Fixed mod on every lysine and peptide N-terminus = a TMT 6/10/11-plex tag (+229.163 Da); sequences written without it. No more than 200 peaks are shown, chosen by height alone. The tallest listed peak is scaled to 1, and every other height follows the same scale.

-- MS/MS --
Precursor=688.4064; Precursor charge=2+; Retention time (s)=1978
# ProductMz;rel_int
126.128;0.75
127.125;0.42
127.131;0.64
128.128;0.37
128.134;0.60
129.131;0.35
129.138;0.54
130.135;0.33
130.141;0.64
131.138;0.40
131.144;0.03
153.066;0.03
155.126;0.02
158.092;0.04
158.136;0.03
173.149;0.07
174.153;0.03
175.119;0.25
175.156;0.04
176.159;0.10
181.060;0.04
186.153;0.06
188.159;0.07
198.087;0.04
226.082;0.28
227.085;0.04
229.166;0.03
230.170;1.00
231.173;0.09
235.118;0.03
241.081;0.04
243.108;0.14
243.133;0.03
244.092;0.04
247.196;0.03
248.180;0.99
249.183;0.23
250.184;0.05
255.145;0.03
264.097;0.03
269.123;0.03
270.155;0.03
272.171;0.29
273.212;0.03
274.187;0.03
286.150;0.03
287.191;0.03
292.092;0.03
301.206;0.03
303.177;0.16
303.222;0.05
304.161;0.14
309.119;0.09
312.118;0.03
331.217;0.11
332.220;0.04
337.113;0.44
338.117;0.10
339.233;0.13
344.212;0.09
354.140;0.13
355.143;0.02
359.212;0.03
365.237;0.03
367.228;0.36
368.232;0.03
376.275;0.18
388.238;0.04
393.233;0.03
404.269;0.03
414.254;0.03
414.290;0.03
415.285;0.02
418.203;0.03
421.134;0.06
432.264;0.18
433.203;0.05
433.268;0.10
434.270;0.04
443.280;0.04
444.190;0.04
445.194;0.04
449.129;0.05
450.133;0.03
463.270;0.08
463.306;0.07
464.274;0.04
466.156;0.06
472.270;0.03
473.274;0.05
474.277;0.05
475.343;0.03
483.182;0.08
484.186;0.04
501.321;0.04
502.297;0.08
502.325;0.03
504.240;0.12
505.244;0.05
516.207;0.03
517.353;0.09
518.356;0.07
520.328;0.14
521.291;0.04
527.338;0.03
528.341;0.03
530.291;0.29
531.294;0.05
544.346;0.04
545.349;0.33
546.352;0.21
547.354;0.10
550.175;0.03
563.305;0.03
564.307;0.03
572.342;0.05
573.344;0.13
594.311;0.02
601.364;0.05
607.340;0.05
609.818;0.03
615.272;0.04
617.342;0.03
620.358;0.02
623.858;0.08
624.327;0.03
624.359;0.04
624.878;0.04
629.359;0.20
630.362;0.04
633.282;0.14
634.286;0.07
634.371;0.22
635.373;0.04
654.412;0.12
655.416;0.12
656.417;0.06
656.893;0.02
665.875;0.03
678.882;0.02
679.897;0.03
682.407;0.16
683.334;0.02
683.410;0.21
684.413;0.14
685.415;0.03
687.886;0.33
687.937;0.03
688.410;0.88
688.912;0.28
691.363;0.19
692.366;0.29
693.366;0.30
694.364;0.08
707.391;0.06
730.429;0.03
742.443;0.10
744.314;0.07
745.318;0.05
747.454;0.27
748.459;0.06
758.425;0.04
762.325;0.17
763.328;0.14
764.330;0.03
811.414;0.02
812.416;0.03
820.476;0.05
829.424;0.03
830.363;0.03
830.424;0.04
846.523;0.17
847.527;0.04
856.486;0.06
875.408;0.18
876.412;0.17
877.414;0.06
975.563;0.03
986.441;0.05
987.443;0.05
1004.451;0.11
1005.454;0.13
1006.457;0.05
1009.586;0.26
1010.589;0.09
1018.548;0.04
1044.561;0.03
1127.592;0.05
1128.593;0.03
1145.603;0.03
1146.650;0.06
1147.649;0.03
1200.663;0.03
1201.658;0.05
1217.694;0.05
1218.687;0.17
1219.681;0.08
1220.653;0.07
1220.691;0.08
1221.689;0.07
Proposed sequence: HYVLNGSK
How sure: possible, 50%
Close rivals: HYVINGSK [possible, 50%]
Neutral mass: 1374.798 Da
Matched peaks under the best match: 230.170 tag ion | 688.410 p(2+) | 126.128 reporter ion | 130.141 reporter ion | 127.131 reporter ion | 128.134 reporter ion | 129.138 reporter ion | 127.125 reporter ion | 131.138 reporter ion | 128.128 reporter ion | 367.228 b1 | 129.131 reporter ion | 130.135 reporter ion | 530.291 b2 | 688.912 p(2+)+i | 747.454 y5 | 1009.586 y7 | 634.371 y4 | 629.359 b3 | 376.275 y1 | 846.523 y6 | 520.328 y3 | 339.233 a1 | 742.443 b4 | 231.173 tag ion+i | 1010.589 y7+i | 502.297 a2 | 463.306 y2 | 856.486 b5 | 748.459 y5+i | 601.364 a3 | 531.294 b2+i | 635.373 y4+i | 630.362 b3+i | 847.527 y6+i | 131.144 reporter ion | 368.232 b1+i | 679.897 p-NH3(2+) | 730.429 y5-NH3 | 617.342 y4-NH3

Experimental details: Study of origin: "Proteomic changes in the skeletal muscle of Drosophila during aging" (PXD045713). The sample was obtained from Drosophila melanogaster. The sample: run type: fraction series; strain: w1118; material: thorax (skeletal muscle), male; mixed conditions: age 1 week and 8 weeks; fraction: 4. The digest was prepared with trypsin. MS instrument: Orbitrap Fusion | fragmentation: HCD.